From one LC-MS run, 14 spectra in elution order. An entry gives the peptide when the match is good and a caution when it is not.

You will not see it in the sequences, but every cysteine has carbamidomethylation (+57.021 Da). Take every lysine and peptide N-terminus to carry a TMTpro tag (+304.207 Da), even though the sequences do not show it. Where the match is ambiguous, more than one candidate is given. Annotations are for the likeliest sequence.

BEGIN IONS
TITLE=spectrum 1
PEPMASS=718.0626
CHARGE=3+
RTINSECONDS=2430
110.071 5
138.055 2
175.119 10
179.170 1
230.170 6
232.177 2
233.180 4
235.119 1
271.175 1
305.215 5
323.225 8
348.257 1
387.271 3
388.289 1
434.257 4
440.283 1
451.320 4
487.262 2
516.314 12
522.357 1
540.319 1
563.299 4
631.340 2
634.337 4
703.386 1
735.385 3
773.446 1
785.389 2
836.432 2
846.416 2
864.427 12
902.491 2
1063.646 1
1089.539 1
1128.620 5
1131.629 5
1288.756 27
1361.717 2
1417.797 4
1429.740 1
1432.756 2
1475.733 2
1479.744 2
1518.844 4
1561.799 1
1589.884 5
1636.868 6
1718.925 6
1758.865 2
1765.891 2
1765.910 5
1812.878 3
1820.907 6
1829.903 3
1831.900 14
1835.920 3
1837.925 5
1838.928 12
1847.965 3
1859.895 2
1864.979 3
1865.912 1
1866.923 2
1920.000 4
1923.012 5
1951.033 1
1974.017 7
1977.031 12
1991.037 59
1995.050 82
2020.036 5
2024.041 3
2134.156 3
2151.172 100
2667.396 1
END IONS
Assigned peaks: y_1 at 175.12, y_2-17 at 271.18, cleaved tag at 305.22, y_3 at 387.27, b_1 at 434.26, y_4 at 516.31, b_2 at 563.30, y_5 at 631.34, b_3 at 634.34, b_4 at 735.39, PQKD internal at 773.45, a_5 at 836.43, b_5-18 at 846.42, b_5 at 864.43, PQKDE internal at 902.49, y_6 at 1063.65, b_7 at 1089.54, y_8 at 1288.76, y_9 at 1417.80, y_10 at 1518.84, y_11 at 1589.88, b_9 at 1636.87, y_12 at 1718.93, b_10 at 1765.91, b_11-17 at 1847.97, b_11 at 1864.98
Rank 1: EEATEPQKDEVLR
Estimated confidence: almost certain
Neutral mass: 2151.166 Da

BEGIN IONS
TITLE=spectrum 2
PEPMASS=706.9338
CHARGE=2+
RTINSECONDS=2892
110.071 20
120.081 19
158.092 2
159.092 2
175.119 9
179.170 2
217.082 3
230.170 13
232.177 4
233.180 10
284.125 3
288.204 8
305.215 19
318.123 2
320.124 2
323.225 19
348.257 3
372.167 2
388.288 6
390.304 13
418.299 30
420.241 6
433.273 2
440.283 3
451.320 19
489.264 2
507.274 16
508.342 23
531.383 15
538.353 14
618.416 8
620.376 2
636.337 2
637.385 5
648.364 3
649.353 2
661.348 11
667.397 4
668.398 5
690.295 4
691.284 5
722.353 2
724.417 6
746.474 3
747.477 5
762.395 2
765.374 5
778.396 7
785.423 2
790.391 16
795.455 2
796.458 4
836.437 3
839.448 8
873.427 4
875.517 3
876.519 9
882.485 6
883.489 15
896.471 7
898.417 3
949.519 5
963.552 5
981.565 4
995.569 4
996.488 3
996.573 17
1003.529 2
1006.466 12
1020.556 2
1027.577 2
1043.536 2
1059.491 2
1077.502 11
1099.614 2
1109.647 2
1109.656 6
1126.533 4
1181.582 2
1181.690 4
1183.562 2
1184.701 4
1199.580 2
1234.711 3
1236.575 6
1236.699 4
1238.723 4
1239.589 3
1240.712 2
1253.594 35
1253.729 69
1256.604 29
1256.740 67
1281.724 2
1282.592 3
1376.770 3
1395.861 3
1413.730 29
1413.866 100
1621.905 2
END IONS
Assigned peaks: cleaved tag at 305.22, a_1 at 390.30, b_1 at 418.30, y_1 at 451.32, b_2 at 531.38, y_2 at 538.35, b_3 at 618.42, y_3 at 667.40, b_4 at 746.47, y_4 at 795.46, b_5 at 875.52, y_5 at 882.49, y_6 at 995.57
Rank 1: ILSQESK
Estimated confidence: more likely than not
Neutral mass: 1411.853 Da

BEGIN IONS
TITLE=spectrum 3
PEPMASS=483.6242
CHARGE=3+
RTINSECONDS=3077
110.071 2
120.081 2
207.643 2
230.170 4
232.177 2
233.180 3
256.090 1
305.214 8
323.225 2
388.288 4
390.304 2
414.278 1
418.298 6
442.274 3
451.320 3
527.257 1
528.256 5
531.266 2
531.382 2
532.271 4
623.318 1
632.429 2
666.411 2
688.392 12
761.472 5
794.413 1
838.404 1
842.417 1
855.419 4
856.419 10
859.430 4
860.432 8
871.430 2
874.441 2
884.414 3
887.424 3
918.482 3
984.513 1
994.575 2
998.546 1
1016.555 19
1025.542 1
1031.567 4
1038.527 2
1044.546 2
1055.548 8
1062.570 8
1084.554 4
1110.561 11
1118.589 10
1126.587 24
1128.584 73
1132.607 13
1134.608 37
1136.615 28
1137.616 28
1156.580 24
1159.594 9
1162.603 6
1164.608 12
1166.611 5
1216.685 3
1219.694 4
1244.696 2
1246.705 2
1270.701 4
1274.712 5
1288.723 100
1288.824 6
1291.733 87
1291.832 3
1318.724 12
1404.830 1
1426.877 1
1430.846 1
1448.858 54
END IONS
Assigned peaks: cleaved tag at 305.21, a_1 at 390.30, b_1 at 418.30, y_1 at 451.32, b_2 at 531.38, b_3 at 632.43, y_4 at 666.41, y_6 at 918.48, b_7 at 998.55, y_7 at 1031.57, prec at 1448.86
Rank 1: LITEGASK, carrying a sodium ion in place of a proton (+21.982 Da) at an undetermined site
Estimated confidence: about even
Neutral mass: 1447.851 Da

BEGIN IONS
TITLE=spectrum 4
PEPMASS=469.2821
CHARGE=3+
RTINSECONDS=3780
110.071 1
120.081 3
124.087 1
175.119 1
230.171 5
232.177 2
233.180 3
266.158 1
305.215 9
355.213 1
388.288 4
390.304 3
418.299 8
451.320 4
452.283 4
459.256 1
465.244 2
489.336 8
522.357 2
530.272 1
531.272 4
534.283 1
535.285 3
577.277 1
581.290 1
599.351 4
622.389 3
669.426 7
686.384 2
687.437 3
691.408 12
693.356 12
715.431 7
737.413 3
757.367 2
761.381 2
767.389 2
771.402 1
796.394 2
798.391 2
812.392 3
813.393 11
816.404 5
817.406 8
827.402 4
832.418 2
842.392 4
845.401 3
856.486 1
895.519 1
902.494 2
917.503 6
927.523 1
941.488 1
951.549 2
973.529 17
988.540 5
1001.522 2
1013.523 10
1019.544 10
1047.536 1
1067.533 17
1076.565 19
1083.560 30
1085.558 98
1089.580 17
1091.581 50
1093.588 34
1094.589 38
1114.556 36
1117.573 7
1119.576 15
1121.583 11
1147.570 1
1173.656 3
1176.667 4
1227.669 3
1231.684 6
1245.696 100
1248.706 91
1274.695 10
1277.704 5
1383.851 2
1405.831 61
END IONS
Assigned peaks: imm F at 120.08, cleaved tag at 305.22, a_1 at 390.30, b_1 at 418.30, y_1 at 451.32, y_5^2 at 459.26, b_2 at 489.34, y_2 at 522.36, y_3 at 669.43, b_4 at 737.41, y_5 at 917.50, y_6 at 988.54, prec at 1405.83
Rank 1: LAPEFAK + a sodium ion in place of a proton (+21.982 Da) (site open)
Estimated confidence: about even
Neutral mass: 1404.824 Da

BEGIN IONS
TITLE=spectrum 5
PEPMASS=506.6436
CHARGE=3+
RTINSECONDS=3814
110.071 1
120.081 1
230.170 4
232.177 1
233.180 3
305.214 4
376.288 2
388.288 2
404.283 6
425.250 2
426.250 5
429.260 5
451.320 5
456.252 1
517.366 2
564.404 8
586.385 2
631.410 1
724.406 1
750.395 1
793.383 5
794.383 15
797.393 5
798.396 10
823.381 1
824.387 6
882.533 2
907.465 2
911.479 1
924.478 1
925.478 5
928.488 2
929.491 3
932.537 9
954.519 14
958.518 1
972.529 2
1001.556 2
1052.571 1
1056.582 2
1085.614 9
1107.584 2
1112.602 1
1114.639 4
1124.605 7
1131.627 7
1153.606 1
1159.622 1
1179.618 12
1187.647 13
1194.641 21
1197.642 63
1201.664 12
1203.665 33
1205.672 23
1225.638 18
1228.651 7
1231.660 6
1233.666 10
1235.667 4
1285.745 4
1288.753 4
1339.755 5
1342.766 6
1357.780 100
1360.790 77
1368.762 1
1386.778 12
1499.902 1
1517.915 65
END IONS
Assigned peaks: cleaved tag at 305.21, a_1 at 376.29, b_1 at 404.28, y_1 at 451.32, b_2 at 517.37, y_2 at 564.40, b_3 at 631.41, b_6 at 954.52, y_6 at 1001.56, y_7 at 1114.64, prec at 1517.92
Rank 1: VINSVDIK plus a sodium ion in place of a proton (+21.982 Da), site not determined
Estimated confidence: about even
Neutral mass: 1516.909 Da

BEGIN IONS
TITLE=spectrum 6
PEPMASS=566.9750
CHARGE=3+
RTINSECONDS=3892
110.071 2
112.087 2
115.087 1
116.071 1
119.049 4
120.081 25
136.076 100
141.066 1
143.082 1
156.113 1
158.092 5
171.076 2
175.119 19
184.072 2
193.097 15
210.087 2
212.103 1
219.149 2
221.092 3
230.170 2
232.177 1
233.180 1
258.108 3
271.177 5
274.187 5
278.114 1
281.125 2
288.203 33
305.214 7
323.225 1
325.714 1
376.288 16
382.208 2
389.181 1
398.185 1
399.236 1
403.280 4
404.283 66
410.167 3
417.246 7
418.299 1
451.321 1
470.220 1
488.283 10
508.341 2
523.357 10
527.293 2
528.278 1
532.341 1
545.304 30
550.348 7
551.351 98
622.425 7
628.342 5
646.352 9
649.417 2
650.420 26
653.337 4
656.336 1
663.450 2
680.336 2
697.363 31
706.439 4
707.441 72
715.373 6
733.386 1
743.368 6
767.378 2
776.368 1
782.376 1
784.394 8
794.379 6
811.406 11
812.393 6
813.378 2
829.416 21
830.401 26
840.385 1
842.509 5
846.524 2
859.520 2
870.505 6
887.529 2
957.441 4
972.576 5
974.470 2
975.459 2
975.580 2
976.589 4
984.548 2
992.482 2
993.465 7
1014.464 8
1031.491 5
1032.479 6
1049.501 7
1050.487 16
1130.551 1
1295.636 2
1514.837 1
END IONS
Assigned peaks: imm R-17 at 112.09, imm F at 120.08, imm Y at 136.08, S(-h2o)T-28 internal at 143.08, y_1-17 at 158.09, S(-h2o)T internal at 171.08, y_1 at 175.12, NS(-h2o) internal at 184.07, GY-28 internal at 193.10, GY internal at 221.09, GAE internal at 258.11, y_2-17 at 271.18, YN internal at 278.11, y_2 at 288.20, cleaved tag at 305.21, a_1 at 376.29, y_3-18 at 399.24, b_1 at 404.28, y_3 at 417.25, y_4 at 488.28, a_2 at 523.36, y_5-18 at 527.29, y_5-17 at 528.28, y_5 at 545.30, b_2 at 551.35, a_3 at 622.43, y_6-18 at 628.34, y_6 at 646.35, b_3 at 650.42, y_7-18 at 697.36, b_4 at 707.44, y_7 at 715.37, y_8-18 at 811.41, y_8-17 at 812.39, y_8 at 829.42, a_5 at 842.51, b_5 at 870.51, y_9-18 at 974.47, y_9-17 at 975.46, b_6 at 984.55, y_9 at 992.48, y_10-18 at 1031.49, y_10-17 at 1032.48, y_10 at 1049.50, y_11-18 at 1130.55, y_12 at 1295.64
Rank 1: VFVGYNS(-h2o)TGAELR
Estimated confidence: about even
Could also be: VFVGYNST(-h2o)GAELR (less likely)
The site of the modification is ambiguous.
Source protein: Synaptotagmin-1 (Syt1, P21707); Protein's organism: Rattus norvegicus; Neutral mass: 1697.903 Da

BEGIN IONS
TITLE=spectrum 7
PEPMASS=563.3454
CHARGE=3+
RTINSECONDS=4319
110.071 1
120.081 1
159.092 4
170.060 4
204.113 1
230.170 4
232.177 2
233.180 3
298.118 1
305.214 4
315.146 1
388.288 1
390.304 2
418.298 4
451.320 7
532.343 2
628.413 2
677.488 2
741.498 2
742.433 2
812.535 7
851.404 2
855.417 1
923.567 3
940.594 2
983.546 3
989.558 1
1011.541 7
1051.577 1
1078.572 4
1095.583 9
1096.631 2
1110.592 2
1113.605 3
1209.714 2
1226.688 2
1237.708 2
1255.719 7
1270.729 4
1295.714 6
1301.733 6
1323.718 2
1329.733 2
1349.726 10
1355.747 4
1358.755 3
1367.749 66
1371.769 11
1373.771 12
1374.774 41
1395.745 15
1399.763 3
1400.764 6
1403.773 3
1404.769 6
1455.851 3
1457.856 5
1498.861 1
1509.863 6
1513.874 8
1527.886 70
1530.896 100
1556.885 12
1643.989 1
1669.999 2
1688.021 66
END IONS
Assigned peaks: none
Rank 1: none found
Neutral mass: 1687.014 Da

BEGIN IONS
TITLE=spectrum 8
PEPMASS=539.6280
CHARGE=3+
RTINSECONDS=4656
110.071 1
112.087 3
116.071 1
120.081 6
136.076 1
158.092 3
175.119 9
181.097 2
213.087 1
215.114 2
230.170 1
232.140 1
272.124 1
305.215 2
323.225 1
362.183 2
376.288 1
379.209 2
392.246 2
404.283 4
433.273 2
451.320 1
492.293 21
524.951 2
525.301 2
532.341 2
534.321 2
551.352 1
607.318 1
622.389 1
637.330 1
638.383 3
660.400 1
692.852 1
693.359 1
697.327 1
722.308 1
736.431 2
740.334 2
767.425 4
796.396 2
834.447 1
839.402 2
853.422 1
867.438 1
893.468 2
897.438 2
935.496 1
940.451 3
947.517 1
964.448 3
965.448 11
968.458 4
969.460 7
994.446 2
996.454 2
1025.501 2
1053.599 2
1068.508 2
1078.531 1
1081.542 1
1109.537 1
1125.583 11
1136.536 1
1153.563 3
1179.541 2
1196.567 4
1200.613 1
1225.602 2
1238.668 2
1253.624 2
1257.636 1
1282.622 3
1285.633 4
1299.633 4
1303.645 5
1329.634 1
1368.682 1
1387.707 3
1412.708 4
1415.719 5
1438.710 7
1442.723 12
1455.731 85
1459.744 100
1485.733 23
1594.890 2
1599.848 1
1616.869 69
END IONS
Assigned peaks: none
Rank 1: unknown
Neutral mass: 1615.862 Da

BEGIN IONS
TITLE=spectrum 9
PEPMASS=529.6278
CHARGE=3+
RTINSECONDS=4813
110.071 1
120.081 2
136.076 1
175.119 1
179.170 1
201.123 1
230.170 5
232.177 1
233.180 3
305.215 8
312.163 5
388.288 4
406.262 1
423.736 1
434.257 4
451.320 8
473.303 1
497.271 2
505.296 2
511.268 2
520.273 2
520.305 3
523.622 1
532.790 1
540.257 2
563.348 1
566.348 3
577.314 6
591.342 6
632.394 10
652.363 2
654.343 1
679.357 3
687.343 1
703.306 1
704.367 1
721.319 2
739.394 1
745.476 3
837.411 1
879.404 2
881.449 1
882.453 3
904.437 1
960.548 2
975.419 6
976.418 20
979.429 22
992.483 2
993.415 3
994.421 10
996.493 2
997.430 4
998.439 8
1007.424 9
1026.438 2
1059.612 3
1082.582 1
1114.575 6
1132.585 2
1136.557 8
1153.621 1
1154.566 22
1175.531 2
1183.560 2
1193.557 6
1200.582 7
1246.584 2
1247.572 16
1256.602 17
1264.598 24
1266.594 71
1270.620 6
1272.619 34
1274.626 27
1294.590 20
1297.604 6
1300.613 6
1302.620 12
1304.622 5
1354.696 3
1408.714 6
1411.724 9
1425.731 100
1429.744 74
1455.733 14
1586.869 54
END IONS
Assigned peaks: imm F at 120.08, cleaved tag at 305.22, a_1 at 406.26, b_1 at 434.26, y_1 at 451.32, b_2 at 505.30, prec-18^3 at 523.62, y_6-18^2 at 532.79, y_7^2 at 577.31, b_3 at 652.36, b_4 at 739.39, y_6 at 1082.58, b_7 at 1136.56, y_7 at 1153.62, prec at 1586.87
Rank 1: EAFSLFDK plus a sodium ion in place of a proton (+21.982 Da), site not determined
Estimated confidence: less likely
Neutral mass: 1585.862 Da

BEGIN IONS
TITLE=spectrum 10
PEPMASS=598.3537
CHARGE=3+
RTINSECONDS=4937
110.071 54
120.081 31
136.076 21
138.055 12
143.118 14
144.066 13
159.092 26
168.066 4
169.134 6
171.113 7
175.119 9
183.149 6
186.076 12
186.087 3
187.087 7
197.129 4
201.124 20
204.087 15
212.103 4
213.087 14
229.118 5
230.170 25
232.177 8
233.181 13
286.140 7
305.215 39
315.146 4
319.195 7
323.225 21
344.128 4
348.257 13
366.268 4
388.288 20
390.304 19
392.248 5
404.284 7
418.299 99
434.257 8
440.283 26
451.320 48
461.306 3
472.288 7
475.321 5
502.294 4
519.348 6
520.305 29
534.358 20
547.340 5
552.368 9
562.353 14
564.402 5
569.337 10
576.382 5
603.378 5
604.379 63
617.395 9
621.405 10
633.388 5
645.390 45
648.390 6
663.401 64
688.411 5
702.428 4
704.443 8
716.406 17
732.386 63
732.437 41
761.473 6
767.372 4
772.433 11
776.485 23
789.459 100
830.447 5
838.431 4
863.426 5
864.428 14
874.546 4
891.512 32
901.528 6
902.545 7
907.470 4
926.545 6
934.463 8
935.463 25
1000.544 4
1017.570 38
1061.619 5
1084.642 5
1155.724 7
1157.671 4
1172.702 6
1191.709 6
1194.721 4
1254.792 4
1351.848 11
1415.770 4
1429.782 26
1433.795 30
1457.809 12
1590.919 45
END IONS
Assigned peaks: GI-28 internal at 143.12, imm W at 159.09, GI internal at 171.11, QG internal at 186.09, ID-28 internal at 201.12, ET(-h2o) internal at 213.09, ID internal at 229.12, GID internal at 286.14, cleaved tag at 305.22, WQ internal at 315.15, a_1 at 390.30, b_1 at 418.30, y_1 at 451.32, y_2 at 534.36, a_2 at 576.38, b_2 at 604.38, y_3-18 at 645.39, y_3 at 663.40, a_3 at 704.44, b_3 at 732.44, b_4-17 at 772.43, y_4 at 776.49, b_4 at 789.46, a_5 at 874.55, y_5 at 891.51, b_5 at 902.55, b_6-17 at 1000.54, b_6 at 1017.57, y_7 at 1061.62
Rank 1: IWQGIDIET(-h2o)K
Estimated confidence: about even
Could also be: IWQGIDIE(-h2o)TK (less likely)
The site of the modification is ambiguous.
Neutral mass: 1792.039 Da

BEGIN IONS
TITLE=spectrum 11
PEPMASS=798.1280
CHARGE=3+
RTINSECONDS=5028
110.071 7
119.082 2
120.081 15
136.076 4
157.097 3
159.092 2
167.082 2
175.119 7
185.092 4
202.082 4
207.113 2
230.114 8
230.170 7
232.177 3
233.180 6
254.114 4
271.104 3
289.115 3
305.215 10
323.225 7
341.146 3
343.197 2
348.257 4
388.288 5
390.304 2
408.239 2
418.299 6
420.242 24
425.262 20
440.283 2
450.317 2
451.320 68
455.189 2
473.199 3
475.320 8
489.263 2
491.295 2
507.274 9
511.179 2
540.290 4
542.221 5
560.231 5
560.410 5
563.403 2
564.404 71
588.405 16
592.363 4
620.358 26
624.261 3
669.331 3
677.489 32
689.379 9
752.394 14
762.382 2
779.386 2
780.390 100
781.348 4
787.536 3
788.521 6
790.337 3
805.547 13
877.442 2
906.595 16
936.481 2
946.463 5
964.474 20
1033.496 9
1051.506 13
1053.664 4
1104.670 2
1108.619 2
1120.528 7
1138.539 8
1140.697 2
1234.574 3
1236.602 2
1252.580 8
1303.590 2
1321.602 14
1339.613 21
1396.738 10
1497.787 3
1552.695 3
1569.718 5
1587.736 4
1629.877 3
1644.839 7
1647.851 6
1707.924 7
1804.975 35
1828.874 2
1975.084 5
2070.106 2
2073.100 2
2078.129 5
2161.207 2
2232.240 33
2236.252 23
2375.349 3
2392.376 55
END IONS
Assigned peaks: cleaved tag at 305.22, a_1 at 390.30, b_1 at 418.30, y_1 at 451.32, b_2 at 475.32, a_3 at 560.41, b_3 at 588.41, y_9 at 1396.74, y_10 at 1497.79, b_12 at 1629.88, y_12 at 1707.92, y_13 at 1804.98, y_15 at 1975.08, prec at 2392.38
Rank 1: LGLPPLTPEQQEALQK, carrying a sodium ion in place of a proton (+21.982 Da) at an undetermined site
Estimated confidence: more likely than not
Could also be: LGLPPLTPEQQEAQLK with a sodium ion in place of a proton (+21.982 Da) (unlocalised) (less likely)
The order of two neighbouring residues is in doubt.
Neutral mass: 2391.362 Da

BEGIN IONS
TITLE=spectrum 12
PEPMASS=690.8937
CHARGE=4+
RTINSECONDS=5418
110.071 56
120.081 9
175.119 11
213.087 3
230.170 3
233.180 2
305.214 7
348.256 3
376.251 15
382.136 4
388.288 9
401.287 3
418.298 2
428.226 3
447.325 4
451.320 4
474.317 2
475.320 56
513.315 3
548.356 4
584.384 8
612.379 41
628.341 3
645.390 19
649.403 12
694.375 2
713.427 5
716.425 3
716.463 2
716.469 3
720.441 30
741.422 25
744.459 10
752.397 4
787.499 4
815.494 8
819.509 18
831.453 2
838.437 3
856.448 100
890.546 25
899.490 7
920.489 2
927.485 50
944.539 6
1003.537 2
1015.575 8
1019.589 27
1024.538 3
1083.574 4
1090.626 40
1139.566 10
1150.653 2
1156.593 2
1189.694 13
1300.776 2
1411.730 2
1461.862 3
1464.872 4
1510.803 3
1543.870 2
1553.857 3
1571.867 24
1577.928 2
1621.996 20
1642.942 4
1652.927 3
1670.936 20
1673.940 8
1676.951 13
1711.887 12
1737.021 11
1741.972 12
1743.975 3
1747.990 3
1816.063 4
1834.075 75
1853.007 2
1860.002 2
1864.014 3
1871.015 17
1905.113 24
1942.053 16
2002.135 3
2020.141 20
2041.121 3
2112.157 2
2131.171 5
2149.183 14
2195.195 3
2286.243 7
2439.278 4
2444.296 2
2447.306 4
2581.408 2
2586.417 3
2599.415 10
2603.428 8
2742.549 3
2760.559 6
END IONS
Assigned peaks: imm H at 110.07, imm F at 120.08, y_1 at 175.12, PD internal at 213.09, cleaved tag at 305.21, a_1 at 348.26, b_1 at 376.25, HED internal at 382.14, y_3 at 401.29, a_2 at 447.33, b_2 at 475.32, y_4 at 548.36, a_3 at 584.38, b_3 at 612.38, PDK internal at 645.39, y_5 at 649.40, a_4 at 713.43, APDK internal at 716.43, y_6 at 720.44, b_4 at 741.42, PDKV internal at 744.46, PDKVA internal at 815.49, y_7 at 819.51, b_5-18 at 838.44, b_5 at 856.45, y_8 at 890.55, a_6 at 899.49, b_6 at 927.49, y_15-17^2 at 944.54, y_9 at 1019.59, b_7 at 1024.54, y_10 at 1090.63, b_8 at 1139.57, y_11 at 1189.69, a_9 at 1543.87, b_9-18 at 1553.86, b_9 at 1571.87, y_12 at 1622.00, a_10 at 1642.94, b_10-18 at 1652.93, b_10 at 1670.94, y_13 at 1737.02, b_11 at 1741.97, y_14-18 at 1816.06, y_14 at 1834.08, b_12-18 at 1853.01, b_12 at 1871.02, y_15 at 1905.11, b_13 at 1942.05, y_16-18 at 2002.14, y_16 at 2020.14, b_14 at 2041.12, b_15 at 2112.16, y_17-18 at 2131.17, y_17 at 2149.18, b_16-18 at 2195.20, y_18 at 2286.24, prec at 2760.56
Rank 1: AVHEDAPDKVAEAVATFLIR
Estimated confidence: almost certain
Source protein: Protein phosphatase methylesterase 1 (Ppme1, Q4FZT2); Protein's organism: Rattus norvegicus; Neutral mass: 2759.546 Da

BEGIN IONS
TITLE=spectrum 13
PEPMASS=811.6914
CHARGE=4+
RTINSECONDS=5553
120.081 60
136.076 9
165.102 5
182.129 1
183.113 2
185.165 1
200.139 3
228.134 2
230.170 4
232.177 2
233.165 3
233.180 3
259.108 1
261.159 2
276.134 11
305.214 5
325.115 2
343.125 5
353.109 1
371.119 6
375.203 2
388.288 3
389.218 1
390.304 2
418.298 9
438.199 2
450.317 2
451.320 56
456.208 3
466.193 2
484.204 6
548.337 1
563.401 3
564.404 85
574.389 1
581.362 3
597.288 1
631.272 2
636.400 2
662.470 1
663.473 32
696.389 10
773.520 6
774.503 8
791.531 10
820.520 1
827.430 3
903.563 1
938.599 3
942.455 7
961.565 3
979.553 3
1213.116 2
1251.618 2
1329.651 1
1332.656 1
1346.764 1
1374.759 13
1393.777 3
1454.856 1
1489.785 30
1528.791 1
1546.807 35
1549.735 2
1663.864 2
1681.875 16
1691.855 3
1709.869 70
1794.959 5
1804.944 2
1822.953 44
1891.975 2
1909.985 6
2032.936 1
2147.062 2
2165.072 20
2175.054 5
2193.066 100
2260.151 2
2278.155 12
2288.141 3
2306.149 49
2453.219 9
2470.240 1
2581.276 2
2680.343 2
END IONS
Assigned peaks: imm F at 120.08, imm Y at 136.08, QV-28 internal at 200.14, QV internal at 228.13, LF-28 internal at 233.17, LF internal at 261.16, FQ internal at 276.13, cleaved tag at 305.21, SN(-nh3)GE internal at 371.12, FQV internal at 375.20, LFQ internal at 389.22, a_1 at 390.30, b_1 at 418.30, y_1 at 451.32, DK internal at 548.34, y_2 at 564.40, b_2 at 581.36, y_3 at 663.47, b_3 at 696.39, y_4-18 at 773.52, y_4-17 at 774.50, y_4 at 791.53, b_4 at 827.43, y_5 at 938.60, b_5 at 942.46, a_6 at 1346.76, b_6 at 1374.76, b_7 at 1489.79, b_8-18 at 1528.79, b_8 at 1546.81, a_9 at 1681.88, b_9-18 at 1691.86, b_9 at 1709.87, a_10 at 1794.96, b_10-18 at 1804.94, b_10 at 1822.95, b_11-18 at 1891.98, b_11 at 1909.99, a_14 at 2165.07, b_14-18 at 2175.05, b_14 at 2193.07, a_15 at 2278.16, b_15-18 at 2288.14, b_15 at 2306.15, b_16 at 2453.22, b_17 at 2581.28, b_18 at 2680.34
Rank 1: IYDMDKDGYISN(-nh3)GELFQVLK
Estimated confidence: more likely than not
Neutral mass: 3242.736 Da

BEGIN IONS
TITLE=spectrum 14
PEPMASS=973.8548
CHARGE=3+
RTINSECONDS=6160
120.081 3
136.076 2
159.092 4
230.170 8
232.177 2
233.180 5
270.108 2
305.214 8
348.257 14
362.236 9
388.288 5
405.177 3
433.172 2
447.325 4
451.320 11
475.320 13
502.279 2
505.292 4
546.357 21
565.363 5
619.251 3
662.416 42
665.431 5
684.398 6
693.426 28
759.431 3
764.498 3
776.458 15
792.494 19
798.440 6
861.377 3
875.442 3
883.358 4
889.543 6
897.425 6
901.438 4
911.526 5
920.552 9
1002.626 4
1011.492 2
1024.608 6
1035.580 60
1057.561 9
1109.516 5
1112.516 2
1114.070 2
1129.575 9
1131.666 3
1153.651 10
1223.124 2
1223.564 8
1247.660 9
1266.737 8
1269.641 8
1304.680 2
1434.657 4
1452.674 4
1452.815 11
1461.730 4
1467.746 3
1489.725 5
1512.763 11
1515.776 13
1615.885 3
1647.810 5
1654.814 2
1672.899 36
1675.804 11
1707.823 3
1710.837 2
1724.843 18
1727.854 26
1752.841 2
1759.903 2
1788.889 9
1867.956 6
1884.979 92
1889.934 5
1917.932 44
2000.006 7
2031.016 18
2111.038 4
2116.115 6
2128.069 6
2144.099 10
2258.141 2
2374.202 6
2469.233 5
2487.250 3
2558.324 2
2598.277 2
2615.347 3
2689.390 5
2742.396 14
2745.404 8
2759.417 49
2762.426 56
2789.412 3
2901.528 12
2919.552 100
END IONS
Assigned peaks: imm F at 120.08, imm Y at 136.08, imm W at 159.09, PDG internal at 270.11, cleaved tag at 305.21, b_1 at 362.24, PDGY internal at 433.17, a_2 at 447.33, y_1 at 451.32, b_2 at 475.32, b_3 at 546.36, y_2 at 565.36, PDGYW internal at 619.25, y_3 at 662.42, a_4 at 665.43, b_4 at 693.43, y_4-17 at 759.43, a_5 at 764.50, y_4 at 776.46, b_5 at 792.49, y_5 at 889.54, b_6 at 920.55, y_6 at 1002.63, b_7 at 1035.58, y_16^2 at 1114.07, y_7 at 1153.65, y_18^2 at 1223.12, b_9 at 1247.66, y_8 at 1266.74, b_10 at 1304.68, y_9 at 1452.82, b_11 at 1467.75, y_10 at 1615.89, y_11 at 1672.90, y_13-17 at 1867.96, y_13 at 1884.98, a_14 at 1889.93, b_14 at 1917.93, y_14 at 2000.01, b_15 at 2031.02, y_15-17 at 2111.04, a_16 at 2116.12, y_15 at 2128.07, b_16 at 2144.10, b_17 at 2258.14, y_17 at 2374.20, b_19 at 2469.23, y_19 at 2558.32, prec at 2919.55
Rank 1: GLAFVQDPDGYWIEILNPNK with a sodium ion in place of a proton (+21.982 Da) (unlocalised)
Estimated confidence: highly likely
Source protein: Lactoylglutathione lyase (Glo1, Q6P7Q4); Protein's organism: Rattus norvegicus; Neutral mass: 2918.543 Da

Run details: Sample from Rattus norvegicus. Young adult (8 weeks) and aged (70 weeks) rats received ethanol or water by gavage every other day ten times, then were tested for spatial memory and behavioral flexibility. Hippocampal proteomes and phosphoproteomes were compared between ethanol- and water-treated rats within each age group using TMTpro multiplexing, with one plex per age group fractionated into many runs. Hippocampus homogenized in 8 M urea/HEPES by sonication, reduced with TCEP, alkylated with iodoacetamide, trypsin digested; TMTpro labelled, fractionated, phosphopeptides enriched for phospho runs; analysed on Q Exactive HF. Sample details: material: hippocampus; time: aged (70 weeks old at start); tmt mix: ethanol gavage and water gavage rats; fraction: 9. The sample was digested using trypsin. The mass spectrometer used for acquisition was Q Exactive HF.